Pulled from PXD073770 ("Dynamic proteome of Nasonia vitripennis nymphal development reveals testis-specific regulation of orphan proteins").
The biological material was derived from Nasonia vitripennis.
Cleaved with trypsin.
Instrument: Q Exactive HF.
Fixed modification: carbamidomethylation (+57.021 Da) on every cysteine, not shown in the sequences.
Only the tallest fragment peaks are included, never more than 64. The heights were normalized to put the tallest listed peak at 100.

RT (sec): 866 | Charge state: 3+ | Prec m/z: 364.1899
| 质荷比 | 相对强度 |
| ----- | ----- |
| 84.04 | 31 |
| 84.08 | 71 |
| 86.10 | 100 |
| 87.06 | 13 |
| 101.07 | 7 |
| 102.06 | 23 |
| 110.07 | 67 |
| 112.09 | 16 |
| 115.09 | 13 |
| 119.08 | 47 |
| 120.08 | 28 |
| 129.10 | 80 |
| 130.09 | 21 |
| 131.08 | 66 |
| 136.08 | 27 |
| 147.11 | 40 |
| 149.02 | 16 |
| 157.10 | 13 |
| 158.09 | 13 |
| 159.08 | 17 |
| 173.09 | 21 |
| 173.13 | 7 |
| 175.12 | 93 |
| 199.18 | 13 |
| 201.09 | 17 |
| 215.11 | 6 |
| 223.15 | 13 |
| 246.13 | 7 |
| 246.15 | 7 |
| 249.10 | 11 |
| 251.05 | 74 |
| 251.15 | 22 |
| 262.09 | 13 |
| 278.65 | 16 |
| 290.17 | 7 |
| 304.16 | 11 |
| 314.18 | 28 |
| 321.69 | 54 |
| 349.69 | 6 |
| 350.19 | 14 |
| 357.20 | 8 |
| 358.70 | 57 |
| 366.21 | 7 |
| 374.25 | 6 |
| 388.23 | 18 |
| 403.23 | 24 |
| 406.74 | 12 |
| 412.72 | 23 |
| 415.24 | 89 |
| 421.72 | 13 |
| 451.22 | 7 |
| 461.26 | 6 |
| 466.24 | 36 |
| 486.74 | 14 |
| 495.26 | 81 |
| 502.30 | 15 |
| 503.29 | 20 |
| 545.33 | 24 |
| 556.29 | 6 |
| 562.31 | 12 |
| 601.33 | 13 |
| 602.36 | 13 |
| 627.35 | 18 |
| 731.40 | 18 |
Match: TCLHTFRR
Reliability: near certain
Modifications: only the fixed ones
Calculated monoisotopic mass: 1089.5502 Da
Backbone bonds with an ion: 5 of 7
Species: Nasonia vitripennis
Neutral mass: 1089.548 Da
Peak identities: 86.10: L/I immonium, 110.07: H immonium, 112.09: R-NH3 immonium, 120.08: F immonium, 158.09: y1-NH3, 175.12: y1, 262.09: b2, 290.17: y4^2, 349.69: y5-H2O^2, 350.19: y5-NH3^2, 358.70: y5^2, 415.24: y6^2, 461.26: y3-NH3, 486.74: y7-NH3^2, 495.26: y7^2, 562.31: y4-NH3